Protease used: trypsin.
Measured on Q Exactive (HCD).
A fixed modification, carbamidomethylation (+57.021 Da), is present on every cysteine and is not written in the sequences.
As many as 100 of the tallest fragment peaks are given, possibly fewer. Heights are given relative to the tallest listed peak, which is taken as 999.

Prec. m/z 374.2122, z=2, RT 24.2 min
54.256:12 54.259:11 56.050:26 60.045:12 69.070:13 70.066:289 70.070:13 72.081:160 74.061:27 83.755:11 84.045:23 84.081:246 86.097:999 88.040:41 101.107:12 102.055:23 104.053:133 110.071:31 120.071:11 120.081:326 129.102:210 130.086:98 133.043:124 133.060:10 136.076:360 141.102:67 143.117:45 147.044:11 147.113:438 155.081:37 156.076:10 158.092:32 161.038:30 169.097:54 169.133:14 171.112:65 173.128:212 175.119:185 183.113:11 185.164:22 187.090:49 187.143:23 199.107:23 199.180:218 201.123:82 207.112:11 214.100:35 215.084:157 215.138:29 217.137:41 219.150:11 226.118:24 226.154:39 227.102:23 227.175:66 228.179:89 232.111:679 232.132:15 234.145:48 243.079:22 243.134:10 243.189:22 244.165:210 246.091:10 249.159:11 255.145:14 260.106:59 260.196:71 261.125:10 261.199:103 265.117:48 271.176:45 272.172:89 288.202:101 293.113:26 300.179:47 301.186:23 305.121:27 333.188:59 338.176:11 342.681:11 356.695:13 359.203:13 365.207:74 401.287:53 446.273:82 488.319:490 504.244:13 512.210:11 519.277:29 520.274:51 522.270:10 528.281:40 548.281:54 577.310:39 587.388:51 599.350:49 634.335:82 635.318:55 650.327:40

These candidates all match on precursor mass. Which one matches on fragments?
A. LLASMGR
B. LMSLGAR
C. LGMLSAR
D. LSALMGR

Answer C: LGMLSAR.

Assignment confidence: 0.99
Assigned peaks: {"imm. L/I": 86.097, "y1": 175.119, "imm. M": 104.053, "y4": 446.273, "y6": 634.335, "prec-H2O++": 365.207, "b2": 171.112, "y3": 333.188, "a2": 143.117, "y5": 577.310, "y1-NH3": 158.092, "imm. S": 60.045}